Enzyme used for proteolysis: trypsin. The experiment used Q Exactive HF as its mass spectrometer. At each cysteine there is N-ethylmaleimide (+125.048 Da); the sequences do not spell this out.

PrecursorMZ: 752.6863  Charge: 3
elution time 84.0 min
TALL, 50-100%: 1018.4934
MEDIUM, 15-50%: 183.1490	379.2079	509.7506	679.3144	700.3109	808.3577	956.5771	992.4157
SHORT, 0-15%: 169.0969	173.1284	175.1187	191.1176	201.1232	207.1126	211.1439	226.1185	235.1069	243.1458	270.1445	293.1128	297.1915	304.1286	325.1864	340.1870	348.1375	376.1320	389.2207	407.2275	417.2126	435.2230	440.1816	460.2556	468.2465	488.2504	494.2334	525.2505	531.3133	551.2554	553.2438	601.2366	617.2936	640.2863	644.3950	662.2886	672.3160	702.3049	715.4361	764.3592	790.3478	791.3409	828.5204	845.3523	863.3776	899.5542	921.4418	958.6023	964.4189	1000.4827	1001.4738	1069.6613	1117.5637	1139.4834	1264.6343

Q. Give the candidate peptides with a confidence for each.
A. {"FCPAGVYEFVPLEQGDGFR": "99%"}

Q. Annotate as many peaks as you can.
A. 169.10: int(PA), 175.12: y1, 183.15: int(PL-CO), 211.14: int(PL), 226.12: int(PAG), 293.11: int(YE), 325.19: int(PAGV), 340.19: int(PLE), 348.14: a2, 376.13: b2, 379.21: y3, 440.18: int(YEF), 468.25: int(PLEQ), 488.25: int(PAGVY), 494.23: y4, 509.75: y9 2+, 551.26: y5, 601.24: b5, 617.29: int(PAGVYE), 662.29: y6-NH3, 672.32: a6, 679.31: y6, 700.31: b6, 790.35: y7-H2O, 808.36: y7, 863.38: b7, 921.44: y8, 964.42: a8, 992.42: b8, 1000.48: y9-H2O, 1001.47: y9-NH3, 1018.49: y9, 1117.56: y10, 1139.48: b9, 1264.63: y11